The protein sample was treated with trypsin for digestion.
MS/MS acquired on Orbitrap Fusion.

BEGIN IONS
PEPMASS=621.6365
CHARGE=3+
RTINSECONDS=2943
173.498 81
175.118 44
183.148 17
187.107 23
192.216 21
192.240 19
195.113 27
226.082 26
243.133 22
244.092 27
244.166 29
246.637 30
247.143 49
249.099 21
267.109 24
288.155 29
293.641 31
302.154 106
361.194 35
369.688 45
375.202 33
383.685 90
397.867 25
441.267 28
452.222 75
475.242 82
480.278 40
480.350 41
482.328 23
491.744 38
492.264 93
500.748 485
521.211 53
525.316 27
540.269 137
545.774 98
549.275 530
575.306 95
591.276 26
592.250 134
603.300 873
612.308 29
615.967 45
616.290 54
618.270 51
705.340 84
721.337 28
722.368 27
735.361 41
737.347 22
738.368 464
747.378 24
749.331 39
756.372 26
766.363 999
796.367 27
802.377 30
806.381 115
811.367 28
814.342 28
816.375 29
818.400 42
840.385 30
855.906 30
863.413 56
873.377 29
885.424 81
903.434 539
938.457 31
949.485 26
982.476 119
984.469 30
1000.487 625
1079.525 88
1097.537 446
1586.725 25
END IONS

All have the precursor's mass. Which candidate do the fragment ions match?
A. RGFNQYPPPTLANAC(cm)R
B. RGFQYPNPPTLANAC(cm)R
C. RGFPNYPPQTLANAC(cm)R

A, peptide RGFNQYPPPTLANAC(cm)R.

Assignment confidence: 99%
Ions assigned: y1 (175.118), int PP (195.113), b5-NH3 2+ (293.641), b5 2+ (302.154), b3 (361.194), b6 2+ (383.685), y8 2+ (452.222), b4 (475.242), int PPTLA (480.278), y9-H2O 2+ (491.744), y9 2+ (500.748), y4 (521.211), y10-H2O 2+ (540.269), y10 2+ (549.275), a5 (575.306), y5 (592.250), b5 (603.300), prec-NH3 3+ (615.967), y6 (705.340), a6 (738.368), b6-NH3 (749.331), b6 (766.363), y7 (806.381), y14-H2O 2+ (816.375), b7 (863.413), y8-H2O (885.424), y8 (903.434), y9-H2O (982.476), y9 (1000.487), y10-H2O (1079.525), y10 (1097.537)